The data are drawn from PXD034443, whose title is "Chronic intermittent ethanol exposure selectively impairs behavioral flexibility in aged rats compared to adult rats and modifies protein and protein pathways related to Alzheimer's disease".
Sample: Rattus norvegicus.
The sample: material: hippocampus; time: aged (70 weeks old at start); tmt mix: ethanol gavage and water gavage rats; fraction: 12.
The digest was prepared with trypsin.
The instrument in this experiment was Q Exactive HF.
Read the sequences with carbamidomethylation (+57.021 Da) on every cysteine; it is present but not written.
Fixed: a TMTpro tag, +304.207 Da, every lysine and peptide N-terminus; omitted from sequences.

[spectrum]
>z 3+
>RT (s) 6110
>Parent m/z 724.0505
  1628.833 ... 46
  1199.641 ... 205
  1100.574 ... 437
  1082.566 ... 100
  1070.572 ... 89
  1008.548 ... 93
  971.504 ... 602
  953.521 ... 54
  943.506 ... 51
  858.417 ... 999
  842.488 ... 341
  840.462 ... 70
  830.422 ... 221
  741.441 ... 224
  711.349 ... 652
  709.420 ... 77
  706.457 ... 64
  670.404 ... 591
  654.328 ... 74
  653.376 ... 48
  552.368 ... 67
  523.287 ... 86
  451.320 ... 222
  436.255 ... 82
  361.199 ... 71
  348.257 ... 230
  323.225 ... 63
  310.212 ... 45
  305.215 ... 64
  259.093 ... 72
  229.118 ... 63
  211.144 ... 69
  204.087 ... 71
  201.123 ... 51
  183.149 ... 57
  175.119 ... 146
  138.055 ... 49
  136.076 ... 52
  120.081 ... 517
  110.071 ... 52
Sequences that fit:
1. MSMGFLVEETAPLVWR, probability 0.99
Chemical formula: C93[13C]7H157N21[15N]2O26S2 | Matched intensity: 84% | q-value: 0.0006 | Protein match: NUBP iron-sulfur cluster assembly factor like (Nubpl, A0A8I6ARC8) | Species: Rattus norvegicus | Measured neutral mass: 2169.130 Da | Order not fixed by the main ion series: P12-V14
Peaks accounted for:
175.119,y1
361.199,y2
670.404,y5
741.441,y6
842.488,y7
1100.574,y9
1199.641,y10
436.255,b1
523.287,b2
654.328,b3
711.349,b4
858.417,b5
971.504,b6
1070.572,b7
653.376,y5-NH3
953.521,y8-H2O
1082.566,y9-H2O
830.422,a5
943.506,a6
183.149,int PL-CO
201.123,int VE-CO
211.144,int PL
229.118,int VE
259.093,int EE
310.212,int PLV
120.081,imm F
305.215,cleaved tag